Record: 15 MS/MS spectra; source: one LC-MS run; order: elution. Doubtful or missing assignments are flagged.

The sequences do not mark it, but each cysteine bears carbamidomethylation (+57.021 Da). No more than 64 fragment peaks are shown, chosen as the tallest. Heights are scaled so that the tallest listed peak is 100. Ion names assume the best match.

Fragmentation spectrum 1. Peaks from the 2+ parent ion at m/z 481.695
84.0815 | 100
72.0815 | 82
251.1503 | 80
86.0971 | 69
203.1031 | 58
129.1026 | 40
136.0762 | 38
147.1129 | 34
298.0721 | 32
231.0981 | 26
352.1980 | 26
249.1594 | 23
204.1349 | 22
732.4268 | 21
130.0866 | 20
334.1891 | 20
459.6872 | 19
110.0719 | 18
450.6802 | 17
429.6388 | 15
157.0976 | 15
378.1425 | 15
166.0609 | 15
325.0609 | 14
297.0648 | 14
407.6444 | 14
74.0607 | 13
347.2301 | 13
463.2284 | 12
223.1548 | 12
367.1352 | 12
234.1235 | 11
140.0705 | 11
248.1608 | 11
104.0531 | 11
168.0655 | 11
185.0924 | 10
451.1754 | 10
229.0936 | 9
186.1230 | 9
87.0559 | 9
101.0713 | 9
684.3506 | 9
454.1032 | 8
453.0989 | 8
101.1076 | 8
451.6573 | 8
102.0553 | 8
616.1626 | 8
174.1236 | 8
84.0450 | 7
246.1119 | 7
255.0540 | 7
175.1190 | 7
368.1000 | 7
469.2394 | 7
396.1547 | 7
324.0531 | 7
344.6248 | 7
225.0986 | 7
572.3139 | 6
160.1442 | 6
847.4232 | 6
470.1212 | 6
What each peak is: 147.1129: y1 +K | 248.1608: y2 +T | 347.2301: y3 +V | 157.0976: b2 +VG | 453.0989: b4 +NE(+52.91) | 616.1626: b5 +Y | 130.0866: y1-NH3 | 129.1026: a2 | 72.0815: immonium V | 74.0607: immonium T | 84.0815: immonium K-NH3 | 87.0559: immonium N | 101.1076: immonium K | 136.0762: immonium Y
Sequences that fit:
1. VGNEYVTK + an iron(III) ion in place of three protons (+52.911 Da) (site open) - 70%
2. something unlisted - 30%

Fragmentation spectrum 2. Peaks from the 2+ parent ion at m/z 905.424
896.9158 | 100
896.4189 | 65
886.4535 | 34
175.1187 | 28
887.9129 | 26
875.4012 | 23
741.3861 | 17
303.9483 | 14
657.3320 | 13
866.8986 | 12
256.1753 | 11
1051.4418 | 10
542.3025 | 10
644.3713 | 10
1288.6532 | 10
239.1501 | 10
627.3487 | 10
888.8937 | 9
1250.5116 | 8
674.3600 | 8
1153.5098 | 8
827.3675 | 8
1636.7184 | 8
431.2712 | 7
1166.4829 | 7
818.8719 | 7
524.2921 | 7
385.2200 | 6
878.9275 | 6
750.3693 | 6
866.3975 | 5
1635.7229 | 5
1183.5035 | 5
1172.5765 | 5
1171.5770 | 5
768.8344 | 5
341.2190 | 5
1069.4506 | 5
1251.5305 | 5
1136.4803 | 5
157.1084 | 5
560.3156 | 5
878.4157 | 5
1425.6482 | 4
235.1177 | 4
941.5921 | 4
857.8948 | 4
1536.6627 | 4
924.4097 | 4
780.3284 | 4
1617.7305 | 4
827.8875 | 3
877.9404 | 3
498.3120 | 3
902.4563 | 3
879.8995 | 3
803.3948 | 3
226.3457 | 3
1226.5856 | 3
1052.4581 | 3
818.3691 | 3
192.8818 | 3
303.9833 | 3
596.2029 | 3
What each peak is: 175.1187: y1 +R | 431.2712: y3 +QK | 560.3156: y4 +E | 674.3600: y5 +N | 803.3948: y6 +E | 902.4563: y7 +V | 1069.4506: y8 +E(+37.95) | 1183.5035: y9 +N | 1425.6482: y11 +LE | 256.1753: b2 +VR | 385.2200: b3 +E | 498.3120: b4 +L | 627.3487: b5 +E | 741.3861: b6 +N | 1136.4803: b9 +E(+37.95)VE | 1250.5116: b10 +N | 1635.7229: b13 +EQK | 818.3691: b13(2+) | 157.1084: y1-H2O | 542.3025: y4-H2O | 657.3320: y5-NH3 | 1051.4418: y8-H2O | 1166.4829: y9-NH3 | 1536.6627: y12-H2O | 768.8344: y12-H2O(2+) | 239.1501: b2-NH3 | 1617.7305: b13-H2O | 896.4189: prec-H2O(2+) | 896.9158: prec-NH3(2+) | 1636.7184: b13 iso1
Sequences that fit:
1. VRELENEVENEQKR + a calcium ion in place of two protons (+37.947 Da) (site open) - 90%
Organism: Mus musculus

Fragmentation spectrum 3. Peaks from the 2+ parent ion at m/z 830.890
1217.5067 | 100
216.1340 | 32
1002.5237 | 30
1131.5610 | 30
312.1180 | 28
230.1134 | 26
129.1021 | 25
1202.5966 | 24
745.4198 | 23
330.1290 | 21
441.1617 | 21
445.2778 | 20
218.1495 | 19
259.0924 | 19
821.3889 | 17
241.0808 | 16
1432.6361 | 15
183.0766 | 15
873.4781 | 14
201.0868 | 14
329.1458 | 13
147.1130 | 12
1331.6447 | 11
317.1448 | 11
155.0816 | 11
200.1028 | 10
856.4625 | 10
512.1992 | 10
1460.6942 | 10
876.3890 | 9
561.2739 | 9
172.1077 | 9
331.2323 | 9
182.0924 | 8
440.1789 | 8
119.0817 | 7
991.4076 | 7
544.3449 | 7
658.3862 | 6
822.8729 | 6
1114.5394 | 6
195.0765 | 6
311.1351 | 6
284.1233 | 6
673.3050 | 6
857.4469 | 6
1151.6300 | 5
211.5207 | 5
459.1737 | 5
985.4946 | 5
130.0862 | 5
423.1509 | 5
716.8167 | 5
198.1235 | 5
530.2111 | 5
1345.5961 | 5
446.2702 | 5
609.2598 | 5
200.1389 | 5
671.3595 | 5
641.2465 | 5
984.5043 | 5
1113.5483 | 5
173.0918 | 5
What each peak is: 147.1130: y1 +K | 218.1495: y2 +A | 331.2323: y3 +L | 445.2778: y4 +N | 544.3449: y5 +V | 658.3862: y6 +N | 745.4198: y7 +S | 873.4781: y8 +Q | 1002.5237: y9 +E | 1131.5610: y10 +E | 1202.5966: y11 +A | 1331.6447: y12 +E | 1460.6942: y13 +E | 201.0868: b2 +Q(+0.98)A | 330.1290: b3 +E | 459.1737: b4 +E | 530.2111: b5 +A | 129.1021: y1-H2O | 130.0862: y1-NH3 | 200.1389: y2-H2O | 856.4625: y8-NH3 | 984.5043: y9-H2O | 985.4946: y9-NH3 | 1113.5483: y10-H2O | 1114.5394: y10-NH3 | 183.0766: b2-H2O | 312.1180: b3-H2O | 441.1617: b4-H2O | 512.1992: b5-H2O | 641.2465: b6-H2O | 173.0918: a2 | 241.0808: internal-EE-H2O | 259.0924: internal-EE
Sequences that fit:
1. Q(+0.98)AEEAEEQSNVNLAK - 60%
2. QAEEAEEQSNVNLAK picked at isotope +1 - 35%

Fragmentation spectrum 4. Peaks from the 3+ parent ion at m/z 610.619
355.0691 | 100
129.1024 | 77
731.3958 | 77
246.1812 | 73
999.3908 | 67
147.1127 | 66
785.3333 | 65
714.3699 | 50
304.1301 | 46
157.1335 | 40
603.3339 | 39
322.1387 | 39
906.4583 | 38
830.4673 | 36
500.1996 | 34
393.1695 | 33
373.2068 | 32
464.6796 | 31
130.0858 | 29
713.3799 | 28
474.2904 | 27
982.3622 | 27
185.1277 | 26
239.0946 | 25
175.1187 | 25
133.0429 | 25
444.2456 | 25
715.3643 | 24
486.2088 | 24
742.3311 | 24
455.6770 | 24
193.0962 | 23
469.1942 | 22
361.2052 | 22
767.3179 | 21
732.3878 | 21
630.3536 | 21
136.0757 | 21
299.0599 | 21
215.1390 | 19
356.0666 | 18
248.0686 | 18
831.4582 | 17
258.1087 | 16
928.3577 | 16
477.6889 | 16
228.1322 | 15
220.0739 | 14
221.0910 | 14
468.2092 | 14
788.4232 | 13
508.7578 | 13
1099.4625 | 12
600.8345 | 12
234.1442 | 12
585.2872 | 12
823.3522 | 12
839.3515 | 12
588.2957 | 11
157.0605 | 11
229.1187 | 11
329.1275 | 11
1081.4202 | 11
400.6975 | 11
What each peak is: 147.1127: y1 +K | 246.1812: y2 +V | 361.2052: y3 +D | 474.2904: y4 +L | 603.3339: y5 +E | 731.3958: y6 +Q | 830.4673: y7 +V | 248.0686: b2 +CS | 928.3577: b8 | 464.6796: b8(2+) | 999.3908: b9 +A | 500.1996: b9(2+) | 129.1024: y1-H2O | 130.0858: y1-NH3 | 713.3799: y6-H2O | 714.3699: y6-NH3 | 329.1275: b3-H2O | 455.6770: b8-H2O(2+) | 982.3622: b9-NH3 | 1081.4202: b10-NH3 | 133.0429: a1 | 220.0739: a2 | 228.1322: internal-VQ | 229.1187: internal-LD | 258.1087: internal-QE
Sequences that fit:
1. CSVQHDSNAVQELDVK picked at isotope +1 - 90%
Chemical formula: C74H121N23O29S

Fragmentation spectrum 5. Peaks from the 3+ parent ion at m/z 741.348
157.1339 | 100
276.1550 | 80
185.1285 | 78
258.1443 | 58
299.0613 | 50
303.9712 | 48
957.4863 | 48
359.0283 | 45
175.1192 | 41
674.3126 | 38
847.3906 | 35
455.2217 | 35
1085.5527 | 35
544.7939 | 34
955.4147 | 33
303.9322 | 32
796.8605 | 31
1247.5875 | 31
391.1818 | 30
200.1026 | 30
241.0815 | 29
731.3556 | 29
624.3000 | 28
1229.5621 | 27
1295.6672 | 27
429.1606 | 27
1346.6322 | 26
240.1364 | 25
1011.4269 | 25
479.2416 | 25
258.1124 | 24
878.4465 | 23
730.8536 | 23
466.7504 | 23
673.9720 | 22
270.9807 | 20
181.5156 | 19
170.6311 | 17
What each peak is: 276.1550: y2 +EK | 391.1818: y3 +D | 1247.5875: y10 | 624.3000: y10(2+) | 1346.6322: y11 +V | 796.8605: y13(2+) +MD | 847.3906: y14(2+) +T | 955.4147: y16(2+) +ES | 185.1285: b2 +LA | 258.1443: y2-H2O | 1229.5621: y10-H2O | 157.1339: a2 | 200.1026: internal-AQ
Sequences that fit:
1. LAQESTMDVEN(+0.98)DKQQLDEK - 40%
2. LAQESTMDVENDKQ(+0.98)QLDEK - 25%
3. LAQESTMDVENDKQQ(+0.98)LDEK - 20%
4. something unlisted - 15%
Organism: Mus musculus

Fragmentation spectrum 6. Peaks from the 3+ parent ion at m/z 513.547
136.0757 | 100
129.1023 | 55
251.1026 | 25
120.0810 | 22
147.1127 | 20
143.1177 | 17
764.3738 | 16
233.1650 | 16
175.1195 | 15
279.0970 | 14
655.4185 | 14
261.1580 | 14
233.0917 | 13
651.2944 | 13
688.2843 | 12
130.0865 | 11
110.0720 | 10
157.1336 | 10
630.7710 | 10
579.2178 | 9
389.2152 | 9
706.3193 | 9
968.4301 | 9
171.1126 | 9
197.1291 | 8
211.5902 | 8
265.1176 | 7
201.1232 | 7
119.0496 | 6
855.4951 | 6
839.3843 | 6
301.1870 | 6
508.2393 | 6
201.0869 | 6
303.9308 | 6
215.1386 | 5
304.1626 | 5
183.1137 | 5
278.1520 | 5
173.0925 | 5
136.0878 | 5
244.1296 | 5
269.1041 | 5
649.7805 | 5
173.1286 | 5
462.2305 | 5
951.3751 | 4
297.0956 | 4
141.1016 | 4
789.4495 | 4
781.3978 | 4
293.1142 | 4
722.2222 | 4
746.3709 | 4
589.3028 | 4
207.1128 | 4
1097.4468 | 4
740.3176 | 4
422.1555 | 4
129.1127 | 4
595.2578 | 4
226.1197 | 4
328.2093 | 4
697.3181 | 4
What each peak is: 147.1127: y1 +K | 261.1580: y2 +N | 389.2152: y4 +GA | 740.3176: y7 +E(+21.98)AE | 839.3843: y8 +V | 968.4301: y9 +E | 630.7710: y11(2+) +YE | 688.2843: y12(2+) +D | 279.0970: b2 +YD | 129.1023: y1-H2O | 130.0865: y1-NH3 | 244.1296: y2-NH3 | 251.1026: a2 | 422.1555: internal-YEE | 136.0757: immonium Y
Sequences that fit:
1. YDYEEVEAEGANK plus a sodium ion in place of a proton (+21.982 Da), site not determined - 90%
Organism: Mus musculus

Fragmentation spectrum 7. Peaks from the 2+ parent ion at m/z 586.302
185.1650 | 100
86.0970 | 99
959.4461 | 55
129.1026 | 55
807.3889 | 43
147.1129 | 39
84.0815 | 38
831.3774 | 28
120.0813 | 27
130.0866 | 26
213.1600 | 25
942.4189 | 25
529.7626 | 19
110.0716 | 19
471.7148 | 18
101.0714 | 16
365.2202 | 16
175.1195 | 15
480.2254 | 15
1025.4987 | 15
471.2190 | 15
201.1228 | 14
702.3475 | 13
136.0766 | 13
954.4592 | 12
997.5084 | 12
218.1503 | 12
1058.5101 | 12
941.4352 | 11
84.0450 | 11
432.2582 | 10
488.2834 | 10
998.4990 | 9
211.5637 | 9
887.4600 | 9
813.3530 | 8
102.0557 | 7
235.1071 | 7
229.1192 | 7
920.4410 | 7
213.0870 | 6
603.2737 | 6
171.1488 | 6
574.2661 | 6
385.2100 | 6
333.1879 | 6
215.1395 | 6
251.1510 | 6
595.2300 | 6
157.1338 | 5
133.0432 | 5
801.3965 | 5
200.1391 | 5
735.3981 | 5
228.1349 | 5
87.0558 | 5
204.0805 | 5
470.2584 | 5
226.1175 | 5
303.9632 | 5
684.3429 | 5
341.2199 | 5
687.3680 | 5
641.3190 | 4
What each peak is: 147.1129: y1 +K | 218.1503: y2 +A | 365.2202: y3 +F | 603.2737: y5 +TD(+21.98) | 702.3475: y6 +V | 831.3774: y7 +E | 959.4461: y8 +Q | 480.2254: y8(2+) | 1058.5101: y9 +V | 529.7626: y9(2+) | 213.1600: b2 +LV | 341.2199: b3 +Q | 470.2584: b4 +E | 807.3889: b7 +VTD(+21.98) | 954.4592: b8 +F | 1025.4987: b9 +A | 129.1026: y1-H2O | 130.0866: y1-NH3 | 200.1391: y2-H2O | 201.1228: y2-NH3 | 684.3429: y6-H2O | 941.4352: y8-H2O | 942.4189: y8-NH3 | 471.2190: y8-H2O(2+) | 471.7148: y8-NH3(2+) | 185.1650: a2 | 228.1349: internal-VQ | 229.1192: internal-EV | 84.0450: immonium E-H2O | 84.0815: immonium K-NH3 | 86.0970: immonium L/I | 101.0714: immonium Q | 102.0557: immonium E | 120.0813: immonium F
Sequences that fit:
1. LVQEVTDFAK and a sodium ion in place of a proton (+21.982 Da), position not fixed by the fragments - 90%
Organism: Mus musculus

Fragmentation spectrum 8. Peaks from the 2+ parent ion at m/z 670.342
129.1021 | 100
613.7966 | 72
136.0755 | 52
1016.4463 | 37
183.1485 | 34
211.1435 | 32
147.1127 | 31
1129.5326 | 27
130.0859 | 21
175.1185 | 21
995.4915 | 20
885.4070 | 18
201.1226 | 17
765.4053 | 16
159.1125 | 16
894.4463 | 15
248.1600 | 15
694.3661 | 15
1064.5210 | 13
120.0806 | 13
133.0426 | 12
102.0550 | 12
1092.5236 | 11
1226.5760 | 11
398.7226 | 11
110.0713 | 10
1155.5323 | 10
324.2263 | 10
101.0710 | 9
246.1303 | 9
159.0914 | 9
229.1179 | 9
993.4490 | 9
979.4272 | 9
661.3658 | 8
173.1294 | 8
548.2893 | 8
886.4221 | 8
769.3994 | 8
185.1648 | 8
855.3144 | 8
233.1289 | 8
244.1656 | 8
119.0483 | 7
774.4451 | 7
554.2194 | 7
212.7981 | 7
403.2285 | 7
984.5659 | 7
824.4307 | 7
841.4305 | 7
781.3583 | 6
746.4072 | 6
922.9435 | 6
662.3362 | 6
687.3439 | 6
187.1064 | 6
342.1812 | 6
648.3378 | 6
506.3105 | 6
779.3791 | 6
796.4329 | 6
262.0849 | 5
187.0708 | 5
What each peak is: 147.1127: y1 +K | 248.1600: y2 +T | 885.4070: y7 | 1016.4463: y8 +M | 1129.5326: y9 +L | 1226.5760: y10 +P | 613.7966: y10(2+) | 211.1435: b2 +LP | 324.2263: b3 +L | 993.4490: b8 | 1092.5236: b9 +V | 129.1021: y1-H2O | 130.0859: y1-NH3 | 183.1485: a2 | 1064.5210: a9 | 342.1812: internal-PLM | 101.0710: immonium Q | 133.0426: immonium C(cam)
Sequences that fit:
1. LPLMECVQVTK with a sodium ion in place of a proton (+21.982 Da); the site is not settled - 90%

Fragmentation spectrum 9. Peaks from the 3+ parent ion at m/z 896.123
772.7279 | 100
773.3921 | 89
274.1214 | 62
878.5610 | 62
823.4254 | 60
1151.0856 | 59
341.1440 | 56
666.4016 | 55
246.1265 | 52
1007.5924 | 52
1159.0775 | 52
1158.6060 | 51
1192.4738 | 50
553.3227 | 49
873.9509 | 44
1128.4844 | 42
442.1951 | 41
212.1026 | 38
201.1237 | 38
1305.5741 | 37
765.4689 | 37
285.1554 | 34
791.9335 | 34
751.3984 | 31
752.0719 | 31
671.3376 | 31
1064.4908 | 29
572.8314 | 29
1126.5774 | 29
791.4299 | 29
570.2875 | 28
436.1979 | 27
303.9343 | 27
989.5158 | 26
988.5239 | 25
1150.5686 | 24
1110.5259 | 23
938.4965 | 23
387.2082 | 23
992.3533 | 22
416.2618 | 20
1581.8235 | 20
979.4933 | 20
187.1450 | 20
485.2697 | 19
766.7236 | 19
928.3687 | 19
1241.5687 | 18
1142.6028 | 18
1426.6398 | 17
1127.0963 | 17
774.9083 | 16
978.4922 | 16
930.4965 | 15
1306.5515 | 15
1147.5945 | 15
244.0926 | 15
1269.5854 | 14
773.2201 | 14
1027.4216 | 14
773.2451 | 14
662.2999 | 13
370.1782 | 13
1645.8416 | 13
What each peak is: no assignments
Sequences that fit: no peptide assigned

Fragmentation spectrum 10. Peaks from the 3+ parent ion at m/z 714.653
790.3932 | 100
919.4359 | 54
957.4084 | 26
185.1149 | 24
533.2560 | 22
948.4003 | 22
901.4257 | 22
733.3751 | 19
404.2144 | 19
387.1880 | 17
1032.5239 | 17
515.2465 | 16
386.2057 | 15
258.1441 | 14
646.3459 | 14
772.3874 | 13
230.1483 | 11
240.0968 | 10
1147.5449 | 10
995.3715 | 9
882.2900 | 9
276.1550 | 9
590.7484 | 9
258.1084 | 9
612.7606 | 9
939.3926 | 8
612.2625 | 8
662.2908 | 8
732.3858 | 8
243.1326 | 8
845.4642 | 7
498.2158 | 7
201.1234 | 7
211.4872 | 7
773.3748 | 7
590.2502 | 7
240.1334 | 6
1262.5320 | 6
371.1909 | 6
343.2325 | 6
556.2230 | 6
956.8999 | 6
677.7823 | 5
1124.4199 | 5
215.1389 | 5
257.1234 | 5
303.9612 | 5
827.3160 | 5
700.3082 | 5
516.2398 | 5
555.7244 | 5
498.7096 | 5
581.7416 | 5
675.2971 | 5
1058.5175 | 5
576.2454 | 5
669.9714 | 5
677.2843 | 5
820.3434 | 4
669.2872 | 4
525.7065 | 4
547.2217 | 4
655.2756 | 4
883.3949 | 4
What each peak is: 276.1550: y2 +EK | 404.2144: y3 +Q | 533.2560: y4 +E | 646.3459: y5 +L | 733.3751: y6 +S | 790.3932: y7 +G | 919.4359: y8 +E | 1032.5239: y9 +L | 1147.5449: y10 +D | 956.8999: y16(2+) | 230.1483: b2 +TK | 343.2325: b3 +L | 555.7244: b9(2+) | 612.2625: b10(2+) +L | 258.1441: y2-H2O | 386.2057: y3-H2O | 387.1880: y3-NH3 | 515.2465: y4-H2O | 772.3874: y7-H2O | 773.3748: y7-NH3 | 901.4257: y8-H2O | 948.4003: y16-NH3(2+) | 201.1234: internal-SL | 215.1389: internal-LE-CO | 240.0968: internal-EQ-H2O | 243.1326: internal-LE | 257.1234: internal-QQ | 258.1084: internal-EQ | 371.1909: internal-LEQ | 556.2230: b9(2+) iso1 | 612.7606: b10(2+) iso1
Sequences that fit:
1. TKLEQQVDDLEGSLEQEK with an iron(III) ion in place of three protons (+52.911 Da); the site is not settled - 90%

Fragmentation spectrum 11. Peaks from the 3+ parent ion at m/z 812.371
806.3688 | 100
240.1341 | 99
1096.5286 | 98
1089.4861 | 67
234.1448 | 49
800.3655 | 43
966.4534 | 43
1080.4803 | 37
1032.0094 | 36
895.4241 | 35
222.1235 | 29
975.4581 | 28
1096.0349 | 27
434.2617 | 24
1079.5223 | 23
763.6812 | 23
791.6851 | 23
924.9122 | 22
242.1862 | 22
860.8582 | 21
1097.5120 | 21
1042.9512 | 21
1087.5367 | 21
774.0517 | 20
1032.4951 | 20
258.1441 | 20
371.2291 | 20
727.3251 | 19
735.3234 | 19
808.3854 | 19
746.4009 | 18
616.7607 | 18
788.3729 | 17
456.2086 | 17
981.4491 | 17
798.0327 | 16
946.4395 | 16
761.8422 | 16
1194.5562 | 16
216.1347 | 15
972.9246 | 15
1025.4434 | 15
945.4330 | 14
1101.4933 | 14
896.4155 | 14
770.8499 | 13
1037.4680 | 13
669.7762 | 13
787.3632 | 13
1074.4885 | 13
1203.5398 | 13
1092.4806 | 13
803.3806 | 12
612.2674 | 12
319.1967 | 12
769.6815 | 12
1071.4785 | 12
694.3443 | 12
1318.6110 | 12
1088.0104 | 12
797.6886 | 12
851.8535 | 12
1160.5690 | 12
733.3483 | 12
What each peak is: 234.1448: y2 +SK | 434.2617: y4 +TV | 694.3443: y6 +ME | 808.3854: y7 +N | 895.4241: y8 +S | 966.4534: y9 +A | 1079.5223: y10 +L | 1194.5562: y11 +D | 860.8582: y15(2+) | 924.9122: y16(2+) +K | 981.4491: y17(2+) +L | 1089.4861: y19(2+) +SE | 258.1441: b2 +EK | 735.3234: b12(2+) | 770.8499: b13(2+) +A | 1101.4933: b19(2+) | 216.1347: y2-H2O | 851.8535: y15-H2O(2+) | 972.9246: y17-NH3(2+) | 1037.4680: y18-NH3(2+) | 1080.4803: y19-H2O(2+) | 240.1341: b2-H2O | 456.2086: b4-H2O | 612.2674: b10-H2O(2+) | 669.7762: b11-H2O(2+) | 761.8422: b13-H2O(2+) | 1042.9512: b18-H2O(2+) | 1092.4806: b19-H2O(2+) | 806.3688: prec-H2O(3+) | 242.1862: internal-LK | 371.2291: internal-ELK
Sequences that fit:
1. EKSELKMEIDDLASNMETVSK with a calcium ion in place of two protons (+37.947 Da); the site is not settled - 90%
Organism: Mus musculus

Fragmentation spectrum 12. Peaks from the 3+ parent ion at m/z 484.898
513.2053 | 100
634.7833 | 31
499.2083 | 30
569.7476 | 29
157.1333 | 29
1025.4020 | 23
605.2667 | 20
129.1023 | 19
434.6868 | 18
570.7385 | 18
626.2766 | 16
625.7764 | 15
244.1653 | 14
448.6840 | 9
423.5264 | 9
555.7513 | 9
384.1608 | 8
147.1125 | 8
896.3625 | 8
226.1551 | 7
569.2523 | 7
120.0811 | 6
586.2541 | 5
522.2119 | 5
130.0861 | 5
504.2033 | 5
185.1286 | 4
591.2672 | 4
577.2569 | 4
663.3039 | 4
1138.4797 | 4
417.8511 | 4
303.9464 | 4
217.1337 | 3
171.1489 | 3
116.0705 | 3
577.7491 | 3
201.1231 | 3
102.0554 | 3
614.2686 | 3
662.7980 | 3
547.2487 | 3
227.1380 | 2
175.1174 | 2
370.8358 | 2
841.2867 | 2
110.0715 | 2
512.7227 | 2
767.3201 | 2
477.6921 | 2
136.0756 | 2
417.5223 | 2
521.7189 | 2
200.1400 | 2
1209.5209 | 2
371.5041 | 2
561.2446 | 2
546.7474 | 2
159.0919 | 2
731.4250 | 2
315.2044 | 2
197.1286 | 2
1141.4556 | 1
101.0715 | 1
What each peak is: 147.1125: y1 +K | 244.1653: y2 +P | 315.2044: y3 +A | 512.7227: y8(2+) | 586.2541: y9(2+) +F | 634.7833: y10(2+) +P | 423.5264: y10(3+) | 185.1286: b2 +AL | 896.3625: b7 | 1025.4020: b8 +E | 1138.4797: b9 +I | 1209.5209: b10 +A | 129.1023: y1-H2O | 130.0861: y1-NH3 | 226.1551: y2-H2O | 227.1380: y2-NH3 | 577.2569: y9-H2O(2+) | 577.7491: y9-NH3(2+) | 625.7764: y10-H2O(2+) | 626.2766: y10-NH3(2+) | 157.1333: a2 | 841.2867: internal-PFWNE(+37.95)E | 102.0554: immonium E | 120.0811: immonium F | 159.0919: immonium W
Sequences that fit:
1. ALPFWNEEIAPK with a calcium ion in place of two protons (+37.947 Da) (unlocalised) - 90%
Organism: Mus musculus

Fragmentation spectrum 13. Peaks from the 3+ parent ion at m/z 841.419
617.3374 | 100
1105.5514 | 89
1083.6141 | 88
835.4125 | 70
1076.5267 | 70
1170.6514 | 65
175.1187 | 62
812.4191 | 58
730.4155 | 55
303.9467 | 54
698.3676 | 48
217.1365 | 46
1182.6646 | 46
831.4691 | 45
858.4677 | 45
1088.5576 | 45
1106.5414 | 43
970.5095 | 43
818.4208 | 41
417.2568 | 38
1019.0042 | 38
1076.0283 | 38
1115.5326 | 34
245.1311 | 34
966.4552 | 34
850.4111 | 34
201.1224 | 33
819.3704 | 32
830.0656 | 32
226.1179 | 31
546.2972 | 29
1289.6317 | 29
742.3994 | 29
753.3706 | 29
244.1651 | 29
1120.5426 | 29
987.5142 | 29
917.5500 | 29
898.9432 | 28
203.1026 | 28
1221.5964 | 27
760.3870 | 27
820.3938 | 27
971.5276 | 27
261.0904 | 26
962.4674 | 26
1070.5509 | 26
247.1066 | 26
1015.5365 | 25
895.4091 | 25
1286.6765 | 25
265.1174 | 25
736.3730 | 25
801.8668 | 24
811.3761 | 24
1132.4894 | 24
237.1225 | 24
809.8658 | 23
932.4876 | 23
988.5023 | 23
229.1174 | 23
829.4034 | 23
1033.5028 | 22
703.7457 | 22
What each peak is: 175.1187: y1 +R | 417.2568: y4 +GGK | 546.2972: y5 +E | 617.3374: y6 +A | 730.4155: y7 +I | 858.4677: y8 +Q | 987.5142: y9 +E | 1088.5576: y10 +T | 962.4674: y17(2+) | 1019.0042: y18(2+) +L | 1076.0283: y19(2+) +N | 760.3870: y20(3+) +K | 970.5095: y9-NH3 | 1070.5509: y10-H2O | 835.4125: prec-H2O(3+) | 1076.5267: y19(2+) iso1
Sequences that fit:
1. ENKNLQQEISDLTEQIAEGGKR with a sodium ion in place of a proton (+21.982 Da) (unlocalised) - 90%

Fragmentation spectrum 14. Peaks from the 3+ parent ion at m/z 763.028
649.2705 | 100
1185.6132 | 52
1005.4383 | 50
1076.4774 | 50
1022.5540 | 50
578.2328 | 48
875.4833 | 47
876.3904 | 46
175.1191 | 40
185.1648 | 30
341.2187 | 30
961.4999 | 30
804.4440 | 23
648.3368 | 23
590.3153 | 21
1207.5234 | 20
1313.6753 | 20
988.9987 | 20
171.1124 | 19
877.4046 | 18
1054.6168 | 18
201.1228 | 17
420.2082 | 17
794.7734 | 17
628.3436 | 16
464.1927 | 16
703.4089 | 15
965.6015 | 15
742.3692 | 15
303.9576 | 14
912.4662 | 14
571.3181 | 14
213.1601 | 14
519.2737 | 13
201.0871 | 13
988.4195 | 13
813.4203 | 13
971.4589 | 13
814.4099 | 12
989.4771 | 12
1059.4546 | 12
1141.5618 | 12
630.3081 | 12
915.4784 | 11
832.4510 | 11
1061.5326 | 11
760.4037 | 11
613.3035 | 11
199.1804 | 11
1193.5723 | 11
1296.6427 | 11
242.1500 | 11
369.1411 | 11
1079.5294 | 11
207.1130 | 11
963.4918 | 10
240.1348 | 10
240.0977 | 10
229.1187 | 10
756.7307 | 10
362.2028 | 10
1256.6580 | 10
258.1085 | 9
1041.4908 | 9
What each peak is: 175.1191: y1 +R | 464.1927: y3 +CE | 578.2328: y4 +N | 649.2705: y5 +A | 876.3904: y7 +NL | 1005.4383: y8 +E | 1076.4774: y9 +A | 1207.5234: y10 +M | 760.4037: b6 | 988.4195: y8-NH3 | 1059.4546: y9-NH3 | 240.1348: b2-NH3 | 813.4203: b7-H2O | 814.4099: b7-NH3 | 1061.5326: b9-H2O | 1193.5723: b10-NH3
Sequences that fit:
1. QKNFELAFTMAENLANCER picked at isotope +1 - 99%
Chemical formula: C97H152N28O32S2
Organism: Mus musculus

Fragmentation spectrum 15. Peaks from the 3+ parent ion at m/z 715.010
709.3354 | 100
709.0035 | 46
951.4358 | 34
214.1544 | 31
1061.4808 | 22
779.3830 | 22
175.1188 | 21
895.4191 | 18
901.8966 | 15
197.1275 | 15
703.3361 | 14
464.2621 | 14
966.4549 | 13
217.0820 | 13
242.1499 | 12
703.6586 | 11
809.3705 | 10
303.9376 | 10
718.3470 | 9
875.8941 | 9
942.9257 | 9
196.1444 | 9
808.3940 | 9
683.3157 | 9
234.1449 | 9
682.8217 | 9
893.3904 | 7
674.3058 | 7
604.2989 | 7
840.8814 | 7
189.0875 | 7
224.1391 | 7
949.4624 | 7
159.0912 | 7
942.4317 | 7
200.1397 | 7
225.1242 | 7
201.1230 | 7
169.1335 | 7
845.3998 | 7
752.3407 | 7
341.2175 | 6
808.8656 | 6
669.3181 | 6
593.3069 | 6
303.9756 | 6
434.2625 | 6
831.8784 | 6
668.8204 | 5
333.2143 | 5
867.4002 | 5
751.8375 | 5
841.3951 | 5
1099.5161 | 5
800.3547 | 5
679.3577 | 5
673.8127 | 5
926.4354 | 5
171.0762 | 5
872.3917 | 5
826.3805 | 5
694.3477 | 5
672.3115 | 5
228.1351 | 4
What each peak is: 175.1188: y1 +R | 464.2621: y4 +AFA | 593.3069: y5 +E | 779.3830: y6 +W | 751.8375: y13(2+) | 808.8656: y14(2+) +N | 901.8966: y15(2+) +W | 951.4358: y16(2+) +V | 242.1499: b2 +QI | 341.2175: b3 +V | 800.3547: y14-NH3(2+) | 893.3904: y15-NH3(2+) | 942.4317: y16-H2O(2+) | 942.9257: y16-NH3(2+) | 224.1391: b2-H2O | 225.1242: b2-NH3 | 214.1544: a2 | 709.0035: prec-H2O(3+) | 709.3354: prec-NH3(3+) | 169.1335: internal-PV-CO | 197.1275: internal-PV | 159.0912: immonium W | 752.3407: y13(2+) iso1 | 809.3705: y14(2+) iso1
Sequences that fit:
1. QIVWNGPVGVFEWEAFAR and a potassium ion in place of a proton (+37.956 Da), position not fixed by the fragments - 40%
2. something unlisted - 60%

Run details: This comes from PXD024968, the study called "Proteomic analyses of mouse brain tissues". Sample from Mus musculus. Peptides were generated by digestion with trypsin. The peptide ions were fragmented by HCD; the mass spectrometer was Q Exactive HF.